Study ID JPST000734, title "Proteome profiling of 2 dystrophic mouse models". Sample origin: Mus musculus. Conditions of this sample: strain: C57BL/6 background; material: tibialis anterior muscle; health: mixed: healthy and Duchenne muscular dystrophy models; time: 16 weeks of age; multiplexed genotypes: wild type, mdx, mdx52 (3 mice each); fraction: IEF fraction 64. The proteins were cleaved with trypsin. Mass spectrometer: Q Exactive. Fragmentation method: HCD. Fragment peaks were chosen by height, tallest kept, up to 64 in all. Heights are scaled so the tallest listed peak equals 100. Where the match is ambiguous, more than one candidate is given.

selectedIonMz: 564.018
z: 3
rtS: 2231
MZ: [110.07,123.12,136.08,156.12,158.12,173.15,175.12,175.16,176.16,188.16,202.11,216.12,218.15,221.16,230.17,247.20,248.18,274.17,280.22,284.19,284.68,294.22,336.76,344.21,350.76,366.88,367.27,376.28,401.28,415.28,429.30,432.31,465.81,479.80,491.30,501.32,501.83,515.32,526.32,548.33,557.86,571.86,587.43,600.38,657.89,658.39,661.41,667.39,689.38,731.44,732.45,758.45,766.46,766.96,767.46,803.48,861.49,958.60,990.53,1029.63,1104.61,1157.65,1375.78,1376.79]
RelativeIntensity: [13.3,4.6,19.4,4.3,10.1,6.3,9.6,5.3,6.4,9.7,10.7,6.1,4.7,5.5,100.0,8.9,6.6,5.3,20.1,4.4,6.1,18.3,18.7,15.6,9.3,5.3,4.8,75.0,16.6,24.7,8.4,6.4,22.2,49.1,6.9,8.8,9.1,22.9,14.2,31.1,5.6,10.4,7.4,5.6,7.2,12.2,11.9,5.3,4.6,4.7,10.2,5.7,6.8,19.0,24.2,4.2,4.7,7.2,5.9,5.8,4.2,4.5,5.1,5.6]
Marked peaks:
| m/z | ion |
|---|---|
| 230.17 | cleaved tag |
| 294.22 | b1²⁺ |
| 350.76 | b2²⁺ |
| 376.28 | y1 |
| 415.28 | b3²⁺ |
| 479.80 | b4²⁺ |
| 515.32 | b5²⁺ |
| 587.43 | b1 |
| 657.89 | b7²⁺ |
| 732.45 | y4 |
| 861.49 | y5 |
| 958.60 | b4 |
| 1029.63 | b5 |
Candidate sequences:
1. [TMT6plex]-K[TMT6plex]LEEAERK[TMT6plex], 0.85
Calculated mass: 1689.0394 Da
Intensity explained: 42%
Backbone bonds with an ion: 6 of 7
Species: Mus musculus
Neutral mass: 1689.032 Da
Order taken from the database: E6-R7